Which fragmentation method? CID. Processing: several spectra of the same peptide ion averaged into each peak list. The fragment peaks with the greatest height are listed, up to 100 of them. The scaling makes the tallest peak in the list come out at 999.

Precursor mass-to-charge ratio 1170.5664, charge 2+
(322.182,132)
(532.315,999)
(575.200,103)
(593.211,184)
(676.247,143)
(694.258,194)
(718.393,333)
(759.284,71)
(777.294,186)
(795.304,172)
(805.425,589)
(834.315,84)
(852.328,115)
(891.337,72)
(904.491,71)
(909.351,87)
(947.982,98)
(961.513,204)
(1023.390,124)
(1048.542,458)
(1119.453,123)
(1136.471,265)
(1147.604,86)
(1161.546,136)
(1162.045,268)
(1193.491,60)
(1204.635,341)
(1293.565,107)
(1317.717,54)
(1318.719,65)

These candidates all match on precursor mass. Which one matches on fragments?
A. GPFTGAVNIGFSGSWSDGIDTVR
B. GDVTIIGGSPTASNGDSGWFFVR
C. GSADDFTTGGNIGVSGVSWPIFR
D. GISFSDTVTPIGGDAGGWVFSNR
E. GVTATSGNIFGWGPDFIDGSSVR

GSADDFTTGGNIGVSGVSWPIFR, choice C.

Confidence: very high, 99%
Matched peaks: 322.182 is y2 | 532.315 is y4 | 718.393 is y5 | 805.425 is y6 | 904.491 is y7 | 961.513 is y8 | 1048.542 is y9 | 1147.604 is y10 | 1204.635 is y11 | 1317.717 is y12 | 947.982 is y18²⁺ | 593.211 is b6 | 694.258 is b7 | 795.304 is b8 | 852.328 is b9 | 909.351 is b10 | 1023.390 is b11 | 1136.471 is b12 | 1193.491 is b13 | 575.200 is b6-H2O | 676.247 is b7-H2O | 777.294 is b8-H2O | 834.315 is b9-H2O | 891.337 is b10-H2O | 1119.453 is b12-NH3 | 1161.546 is prec-H2O²⁺ | 1162.045 is prec-NH3²⁺ | 1318.719 is y12 isotope